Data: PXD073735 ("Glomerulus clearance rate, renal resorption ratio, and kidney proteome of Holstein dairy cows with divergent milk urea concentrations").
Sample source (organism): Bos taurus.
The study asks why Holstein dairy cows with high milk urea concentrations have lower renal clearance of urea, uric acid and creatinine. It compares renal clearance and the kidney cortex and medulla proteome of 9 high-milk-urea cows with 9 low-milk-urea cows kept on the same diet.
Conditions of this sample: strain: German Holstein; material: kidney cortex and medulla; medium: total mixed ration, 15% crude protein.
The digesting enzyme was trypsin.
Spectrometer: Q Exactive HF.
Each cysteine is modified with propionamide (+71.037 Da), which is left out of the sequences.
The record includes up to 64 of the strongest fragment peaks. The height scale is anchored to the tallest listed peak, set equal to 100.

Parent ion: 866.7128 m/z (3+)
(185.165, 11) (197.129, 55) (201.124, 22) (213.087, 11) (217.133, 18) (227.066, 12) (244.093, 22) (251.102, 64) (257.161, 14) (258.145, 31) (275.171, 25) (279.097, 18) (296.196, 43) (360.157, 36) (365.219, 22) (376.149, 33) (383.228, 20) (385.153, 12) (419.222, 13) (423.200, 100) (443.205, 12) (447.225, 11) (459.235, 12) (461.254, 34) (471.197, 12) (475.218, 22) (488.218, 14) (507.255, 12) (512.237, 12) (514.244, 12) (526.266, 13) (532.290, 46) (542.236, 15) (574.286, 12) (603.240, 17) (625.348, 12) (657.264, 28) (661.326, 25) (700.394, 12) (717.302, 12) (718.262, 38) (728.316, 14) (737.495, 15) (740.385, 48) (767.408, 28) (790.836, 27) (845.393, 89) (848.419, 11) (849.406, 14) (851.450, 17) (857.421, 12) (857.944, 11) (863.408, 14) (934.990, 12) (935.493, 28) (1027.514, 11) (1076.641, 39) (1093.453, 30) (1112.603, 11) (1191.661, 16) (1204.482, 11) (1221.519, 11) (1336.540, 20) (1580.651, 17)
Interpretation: DYPVVSIEDPFDQDDW[+15.9949]EAWQK 0.75
Ion assignments:
(185.165, 11)(n/a) (197.129, 55)(int(PV)) (201.124, 22)(int(SI)) (213.087, 11)(int(DP)) (217.133, 18)(n/a) (227.066, 12)(n/a) (244.093, 22)(int(DQ)) (251.102, 64)(a(2)) (257.161, 14)(y(2)-H2O) (258.145, 31)(y(2)-NH3) (275.171, 25)(y(2)) (279.097, 18)(b(2)) (296.196, 43)(int(PVV)) (360.157, 36)(int(DPF)) (365.219, 22)(n/a) (376.149, 33)(b(3)) (383.228, 20)(int(PVVS)) (385.153, 12)(n/a) (419.222, 13)(n/a) (423.200, 100)(y(6)-H2O++) (443.205, 12)(n/a) (447.225, 11)(a(4)) (459.235, 12)(n/a) (461.254, 34)(y(3)) (471.197, 12)(n/a) (475.218, 22)(b(4)) (488.218, 14)(n/a) (507.255, 12)(n/a) (512.237, 12)(n/a) (514.244, 12)(n/a) (526.266, 13)(n/a) (532.290, 46)(y(4)) (542.236, 15)(n/a) (574.286, 12)(b(5)) (603.240, 17)(int(PFDQD)) (625.348, 12)(n/a) (657.264, 28)(n/a) (661.326, 25)(b(6)) (700.394, 12)(n/a) (717.302, 12)(n/a) (718.262, 38)(n/a) (728.316, 14)(n/a) (737.495, 15)(n/a) (740.385, 48)(n/a) (767.408, 28)(n/a) (790.836, 27)(y(12)++) (845.393, 89)(y(6)-H2O) (848.419, 11)(n/a) (849.406, 14)(n/a) (851.450, 17)(n/a) (857.421, 12)(n/a) (857.944, 11)(n/a) (863.408, 14)(y(6)) (934.990, 12)(n/a) (935.493, 28)(n/a) (1027.514, 11)(n/a) (1076.641, 39)(n/a) (1093.453, 30)(y(8)) (1112.603, 11)(n/a) (1191.661, 16)(n/a) (1204.482, 11)(y(9)-NH3) (1221.519, 11)(y(9)) (1336.540, 20)(y(10)) (1580.651, 17)(y(12))